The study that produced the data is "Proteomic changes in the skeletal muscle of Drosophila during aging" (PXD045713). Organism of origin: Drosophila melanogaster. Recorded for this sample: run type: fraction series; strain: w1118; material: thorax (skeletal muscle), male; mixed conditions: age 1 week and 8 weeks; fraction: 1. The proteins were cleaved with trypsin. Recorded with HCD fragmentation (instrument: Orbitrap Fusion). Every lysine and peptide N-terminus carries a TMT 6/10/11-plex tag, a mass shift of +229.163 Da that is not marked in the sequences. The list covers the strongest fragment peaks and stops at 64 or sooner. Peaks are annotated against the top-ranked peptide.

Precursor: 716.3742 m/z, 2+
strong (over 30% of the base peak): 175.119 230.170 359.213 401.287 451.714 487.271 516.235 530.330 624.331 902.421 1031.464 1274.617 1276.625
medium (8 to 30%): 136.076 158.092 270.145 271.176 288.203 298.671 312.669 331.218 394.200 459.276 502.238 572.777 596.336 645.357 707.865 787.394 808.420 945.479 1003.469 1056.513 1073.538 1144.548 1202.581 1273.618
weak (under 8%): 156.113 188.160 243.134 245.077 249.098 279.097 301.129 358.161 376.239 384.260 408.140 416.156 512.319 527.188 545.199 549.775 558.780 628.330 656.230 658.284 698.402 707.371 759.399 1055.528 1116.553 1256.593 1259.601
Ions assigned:
175.119: y1
288.203: y2
401.287: y3
530.330: y4
645.357: y5
808.420: y6
945.479: y7
1073.538: y8
359.213: b1
487.271: b2
624.331: b3
787.394: b4
394.200: b4^2
902.421: b5
451.714: b5^2
1031.464: b6
516.235: b6^2
1144.548: b7
572.777: b7^2
158.092: y1-NH3
271.176: y2-NH3
384.260: y3-NH3
512.319: y4-H2O
628.330: y5-NH3
1055.528: y8-H2O
1056.513: y8-NH3
331.218: a1
459.276: a2
596.336: a3
759.399: a4
1003.469: a6
1116.553: a7
707.371: precursor-H2O^2
707.865: precursor-NH3^2
243.134: EL internal
245.077: DE internal
279.097: YD internal
301.129: HY internal
358.161: DEL internal
408.140: YDE internal
416.156: HYD internal
545.199: HYDE internal
136.076: imm(Y)
230.170: whole tag
First choice: EQHYDELLR (prob. 0.99)
Modifications: only the fixed ones
Molecular formula: C60[13C]4H99N16[15N]O20
Theoretical neutral mass: 1430.7357 Da
Share of listed intensity explained: 80%
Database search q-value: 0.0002
Source protein: LD10016p (Dmel\CG2004, Q9W3C3)
Location: 318-326
Protein's organism: Drosophila melanogaster
Precursor neutral mass: 1430.734 Da
Residues the ladder does not order: none